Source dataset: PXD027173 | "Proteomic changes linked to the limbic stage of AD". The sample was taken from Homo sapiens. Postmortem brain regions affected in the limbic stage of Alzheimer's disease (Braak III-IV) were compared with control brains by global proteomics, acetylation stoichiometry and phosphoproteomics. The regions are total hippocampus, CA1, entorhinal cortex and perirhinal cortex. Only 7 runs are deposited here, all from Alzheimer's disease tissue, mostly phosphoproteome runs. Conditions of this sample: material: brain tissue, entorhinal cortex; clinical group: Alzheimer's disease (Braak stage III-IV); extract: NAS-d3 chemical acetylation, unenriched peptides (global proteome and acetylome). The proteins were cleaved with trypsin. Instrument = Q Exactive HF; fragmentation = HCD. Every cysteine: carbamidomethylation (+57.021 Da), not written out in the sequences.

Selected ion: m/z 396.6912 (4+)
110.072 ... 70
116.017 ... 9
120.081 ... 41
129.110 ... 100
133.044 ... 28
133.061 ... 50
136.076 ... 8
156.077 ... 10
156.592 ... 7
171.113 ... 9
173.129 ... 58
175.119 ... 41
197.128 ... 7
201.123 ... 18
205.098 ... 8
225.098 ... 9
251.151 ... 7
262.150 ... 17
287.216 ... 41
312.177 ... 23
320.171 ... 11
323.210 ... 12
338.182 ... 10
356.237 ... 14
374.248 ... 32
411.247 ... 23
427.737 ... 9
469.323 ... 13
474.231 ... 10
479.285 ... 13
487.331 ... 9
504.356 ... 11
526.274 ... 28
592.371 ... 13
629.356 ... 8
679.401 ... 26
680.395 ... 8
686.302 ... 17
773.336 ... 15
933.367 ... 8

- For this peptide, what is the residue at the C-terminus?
  Arginine (R).

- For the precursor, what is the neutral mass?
  Computed: 1582.736 Da. Method: (m/z − 1.00728) × 4.

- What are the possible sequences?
  LSLHSLCSCDVHR
Certainty: 0.99

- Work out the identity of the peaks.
  immonium H = 110.072, a2 = 173.129, y1 = 175.119, y4 = 526.274, immonium C(cam) = 133.044, y2 = 312.177, y3 = 411.247, b2 = 201.123, y5 = 686.302, y6 = 773.336, int. SLH-H2O = 320.171, int. SLH = 338.182, y7 = 933.367, y2^2 = 156.592

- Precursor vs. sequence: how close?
  The theoretical m/z is 396.6909, which gives an error of +0.8 ppm.

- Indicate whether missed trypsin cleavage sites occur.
  Missed cleavages: none.

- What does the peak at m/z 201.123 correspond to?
  The ion observed at m/z 201.123 is b2. It represents the first 2 residues (LS), charge 1+.

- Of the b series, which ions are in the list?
  b2.